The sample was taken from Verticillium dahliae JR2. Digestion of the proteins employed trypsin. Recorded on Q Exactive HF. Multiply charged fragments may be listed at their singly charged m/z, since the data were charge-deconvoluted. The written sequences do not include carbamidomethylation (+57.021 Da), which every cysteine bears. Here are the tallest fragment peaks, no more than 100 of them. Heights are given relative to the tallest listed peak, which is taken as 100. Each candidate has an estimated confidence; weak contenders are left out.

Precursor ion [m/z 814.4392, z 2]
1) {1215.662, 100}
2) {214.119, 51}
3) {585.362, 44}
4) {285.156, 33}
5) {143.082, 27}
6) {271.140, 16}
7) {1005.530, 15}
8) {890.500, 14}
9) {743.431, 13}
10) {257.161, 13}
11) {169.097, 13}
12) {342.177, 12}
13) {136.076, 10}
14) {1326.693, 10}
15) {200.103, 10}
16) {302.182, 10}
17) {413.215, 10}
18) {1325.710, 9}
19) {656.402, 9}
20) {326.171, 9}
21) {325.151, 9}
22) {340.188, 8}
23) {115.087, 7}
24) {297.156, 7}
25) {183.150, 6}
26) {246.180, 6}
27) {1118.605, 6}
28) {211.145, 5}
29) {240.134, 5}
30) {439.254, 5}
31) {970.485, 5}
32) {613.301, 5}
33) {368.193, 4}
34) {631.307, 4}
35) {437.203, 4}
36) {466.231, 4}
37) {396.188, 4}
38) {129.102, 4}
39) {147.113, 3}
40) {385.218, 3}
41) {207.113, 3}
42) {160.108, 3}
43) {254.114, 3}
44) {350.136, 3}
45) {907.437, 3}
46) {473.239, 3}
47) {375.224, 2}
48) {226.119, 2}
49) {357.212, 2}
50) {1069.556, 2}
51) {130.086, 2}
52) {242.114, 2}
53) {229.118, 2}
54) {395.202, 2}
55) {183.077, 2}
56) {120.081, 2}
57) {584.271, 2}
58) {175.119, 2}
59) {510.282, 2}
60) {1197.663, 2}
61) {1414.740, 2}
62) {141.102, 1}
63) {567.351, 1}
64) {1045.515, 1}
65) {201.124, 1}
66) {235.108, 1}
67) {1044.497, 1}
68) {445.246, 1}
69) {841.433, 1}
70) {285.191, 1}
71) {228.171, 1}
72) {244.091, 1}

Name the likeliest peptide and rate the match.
{"AAAAQPLDFSAPLEVK": 0.99}

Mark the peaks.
{"1215.662": "y(11)", "214.119": "b(3)", "585.362": "y(5)", "285.156": "b(4)", "143.082": "b(2)", "271.140": "int. AAQ", "1005.530": "y(9)", "890.500": "y(8)", "743.431": "y(7)", "257.161": "a(4)", "169.097": "int. AP", "342.177": "int. AAAQ", "1326.693": "y(12)-17", "200.103": "int. AQ", "413.215": "b(5)", "1325.710": "y(12)-18", "656.402": "y(6)", "326.171": "int. PLD", "340.188": "int. PLE", "115.087": "a(2)", "297.156": "int. AQP", "183.150": "int. PL-28", "246.180": "y(2)", "1118.605": "y(10)", "211.145": "int. PL", "439.254": "int. PLEV", "368.193": "int. AAQP", "631.307": "int. PLDFSA", "396.188": "b(5)-17", "129.102": "y(1)-18", "147.113": "y(1)", "385.218": "a(5)", "207.113": "int. FS-28", "350.136": "int. DFS", "473.239": "int. PLDF", "375.224": "y(3)", "226.119": "int. QP", "357.212": "y(3)-18", "130.086": "y(1)-17", "229.118": "int. LD", "395.202": "b(5)-18", "120.081": "immonium F", "1197.663": "y(11)-18", "141.102": "int. AP-28", "567.351": "y(5)-18", "201.124": "int. LD-28", "235.108": "int. FS", "228.171": "y(2)-18"}